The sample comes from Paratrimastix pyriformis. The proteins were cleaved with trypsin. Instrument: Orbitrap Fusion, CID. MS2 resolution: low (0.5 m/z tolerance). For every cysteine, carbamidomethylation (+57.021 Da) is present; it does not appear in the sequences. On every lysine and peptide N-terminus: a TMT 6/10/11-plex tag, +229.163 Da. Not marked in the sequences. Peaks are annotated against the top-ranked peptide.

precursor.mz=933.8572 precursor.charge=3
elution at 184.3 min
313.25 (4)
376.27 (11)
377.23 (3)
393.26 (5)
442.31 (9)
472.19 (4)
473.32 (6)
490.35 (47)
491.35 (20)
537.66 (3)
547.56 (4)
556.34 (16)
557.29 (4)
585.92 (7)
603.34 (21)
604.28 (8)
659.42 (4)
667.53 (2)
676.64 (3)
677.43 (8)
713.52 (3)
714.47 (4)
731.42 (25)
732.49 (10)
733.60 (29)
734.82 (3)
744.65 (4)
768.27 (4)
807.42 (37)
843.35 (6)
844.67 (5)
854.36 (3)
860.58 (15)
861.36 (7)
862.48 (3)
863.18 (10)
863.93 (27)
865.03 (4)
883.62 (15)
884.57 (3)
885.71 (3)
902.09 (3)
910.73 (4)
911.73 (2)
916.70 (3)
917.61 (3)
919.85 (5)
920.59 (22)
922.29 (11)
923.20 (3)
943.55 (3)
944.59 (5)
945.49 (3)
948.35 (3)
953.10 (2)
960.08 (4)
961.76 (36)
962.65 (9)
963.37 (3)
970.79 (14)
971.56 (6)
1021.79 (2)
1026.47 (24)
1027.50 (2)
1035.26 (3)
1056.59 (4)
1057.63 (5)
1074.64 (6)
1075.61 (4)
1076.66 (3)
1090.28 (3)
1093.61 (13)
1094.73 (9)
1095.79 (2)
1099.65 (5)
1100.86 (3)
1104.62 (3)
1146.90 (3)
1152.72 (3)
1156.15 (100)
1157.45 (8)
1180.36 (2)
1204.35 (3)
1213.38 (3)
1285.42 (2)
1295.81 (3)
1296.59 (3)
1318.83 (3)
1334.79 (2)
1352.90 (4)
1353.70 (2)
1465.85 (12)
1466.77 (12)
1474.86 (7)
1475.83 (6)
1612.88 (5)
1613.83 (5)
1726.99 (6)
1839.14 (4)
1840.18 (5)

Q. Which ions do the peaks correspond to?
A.
mz,ion
376.27,y1
490.35,y2
603.34,y3
731.42,y4
860.58,y5
1074.64,y7
1334.79,y9
442.31,b2
556.34,b3
883.62,b6
1093.61,b8
1295.81,b10
1465.85,b12
733.60,b12²⁺
1612.88,b13
807.42,b13²⁺
863.93,b14²⁺
1839.14,b15
970.79,b16²⁺
473.32,y2-NH3
714.47,y4-NH3
943.55,y6-H2O
1056.59,y7-H2O
1057.63,y7-NH3
961.76,b16-H2O²⁺
1026.47,b17-H2O²⁺ or b17-NH3²⁺
377.23,y1+i
491.35,y2+i
557.29,b3+i
604.28,y3+i
732.49,y4+i
884.57,b6+i
1094.73,b8+i
1466.77,b12+i
1613.83,b13+i
1840.18,b15+i

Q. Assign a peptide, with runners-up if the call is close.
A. LVNPDDPISDGIFLLTEQINK - very high, 99%